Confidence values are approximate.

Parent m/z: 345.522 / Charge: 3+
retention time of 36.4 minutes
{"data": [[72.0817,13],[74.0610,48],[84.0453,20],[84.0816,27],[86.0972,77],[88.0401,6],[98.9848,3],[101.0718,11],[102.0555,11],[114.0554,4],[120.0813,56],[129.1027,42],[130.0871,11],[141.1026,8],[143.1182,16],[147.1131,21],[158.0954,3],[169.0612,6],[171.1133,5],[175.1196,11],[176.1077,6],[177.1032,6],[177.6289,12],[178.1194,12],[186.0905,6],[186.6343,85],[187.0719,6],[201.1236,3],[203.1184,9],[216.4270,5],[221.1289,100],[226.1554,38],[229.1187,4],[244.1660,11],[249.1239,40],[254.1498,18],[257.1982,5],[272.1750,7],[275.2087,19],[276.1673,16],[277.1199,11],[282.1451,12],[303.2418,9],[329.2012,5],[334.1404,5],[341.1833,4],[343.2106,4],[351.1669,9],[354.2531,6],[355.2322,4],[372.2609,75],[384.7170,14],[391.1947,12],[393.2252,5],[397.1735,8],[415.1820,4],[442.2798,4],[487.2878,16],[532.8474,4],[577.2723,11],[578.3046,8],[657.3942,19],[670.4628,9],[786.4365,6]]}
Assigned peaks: 147.1131 = y1 +K; 74.0610 = y1++; 275.2087 = y2 +K; 372.2609 = y3 +P; 186.6343 = y3++; 487.2878 = y4 +D; 657.3942 = y6 +GI; 329.2012 = y6++; 786.4365 = y7 +E; 249.1239 = b2 +TF; 129.1027 = y1-H2O; 130.0871 = y1-NH3; 257.1982 = y2-H2O; 354.2531 = y3-H2O; 355.2322 = y3-NH3; 178.1194 = y3-NH3++; 384.7170 = y7-H2O++; 221.1289 = a2; 143.1182 = internal GI-CO; 169.0612 = internal EG-H2O; 171.1133 = internal GI; 187.0719 = internal EG; 201.1236 = internal ID-CO; 226.1554 = internal PK; 229.1187 = internal ID; 277.1199 = internal FE; 334.1404 = internal FEG; 341.1833 = internal DPK; 415.1820 = internal EGID; 84.0453 = E-H2O immonium; 84.0816 = K-NH3 immonium; 86.0972 = L/I immonium; 88.0401 = D immonium; 102.0555 = E immonium; 120.0813 = F immonium
Proposed peptides:
* TFEGIDPKK 99%
Modified residues: none
Chemical formula: C47H75N11O15
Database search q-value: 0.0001
Source protein: Rab GDP dissociation inhibitor beta (GDI2, P50395)
Location: 157-165
Taxon: Homo sapiens
Observed mass: 1033.544 Da

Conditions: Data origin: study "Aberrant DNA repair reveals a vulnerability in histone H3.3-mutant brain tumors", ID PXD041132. Source organism: Homo sapiens. Experimental condition: strain: U2OS; material: cells (histone gel bands from total extract). The proteins had been digested by trypsin. The measurements used Q Exactive HF as the mass spectrometer and HCD for fragmentation.